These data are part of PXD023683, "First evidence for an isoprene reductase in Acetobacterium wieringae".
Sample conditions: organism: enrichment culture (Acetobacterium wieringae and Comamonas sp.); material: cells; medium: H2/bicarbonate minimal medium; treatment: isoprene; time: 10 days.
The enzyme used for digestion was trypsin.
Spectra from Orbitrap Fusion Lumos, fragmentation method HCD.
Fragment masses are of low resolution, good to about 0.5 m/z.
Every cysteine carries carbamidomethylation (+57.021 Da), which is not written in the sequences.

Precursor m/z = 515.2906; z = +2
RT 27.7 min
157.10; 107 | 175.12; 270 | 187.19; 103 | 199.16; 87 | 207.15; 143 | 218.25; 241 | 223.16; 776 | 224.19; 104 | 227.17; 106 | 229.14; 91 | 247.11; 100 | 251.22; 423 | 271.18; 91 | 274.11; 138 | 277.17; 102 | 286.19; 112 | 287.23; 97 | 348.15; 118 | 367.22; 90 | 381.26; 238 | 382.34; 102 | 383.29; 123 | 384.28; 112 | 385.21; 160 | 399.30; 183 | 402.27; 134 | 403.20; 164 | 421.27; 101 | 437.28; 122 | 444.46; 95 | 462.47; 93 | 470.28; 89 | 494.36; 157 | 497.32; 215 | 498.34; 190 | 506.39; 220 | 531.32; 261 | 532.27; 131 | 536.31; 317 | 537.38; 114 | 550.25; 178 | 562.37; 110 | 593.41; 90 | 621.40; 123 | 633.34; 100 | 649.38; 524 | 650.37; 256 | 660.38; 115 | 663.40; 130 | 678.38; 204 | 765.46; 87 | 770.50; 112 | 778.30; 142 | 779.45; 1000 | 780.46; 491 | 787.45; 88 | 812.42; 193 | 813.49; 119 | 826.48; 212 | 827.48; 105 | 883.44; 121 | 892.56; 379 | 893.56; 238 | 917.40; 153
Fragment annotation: [(218.25, "y2"), (381.26, "y3"), (494.36, "y4"), (593.41, "y5"), (779.45, "y7"), (892.56, "y8"), (251.22, "b2"), (437.28, "b4"), (536.31, "b5"), (649.38, "b6"), (812.42, "b7"), (883.44, "b8"), (223.16, "a2"), (506.39, "prec-H2O^2"), (537.38, "b5+i"), (650.37, "b6+i"), (780.46, "y7+i"), (813.49, "b7+i"), (893.56, "y8+i")]
Best hit: HIGEVLYAK
Chance of being right: 99%
Molecular formula: C48H76N12O13
Monoisotopic mass: 1028.5655 Da
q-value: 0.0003
Neutral mass: 1028.567 Da
Order not shown by the fragments: G3-E4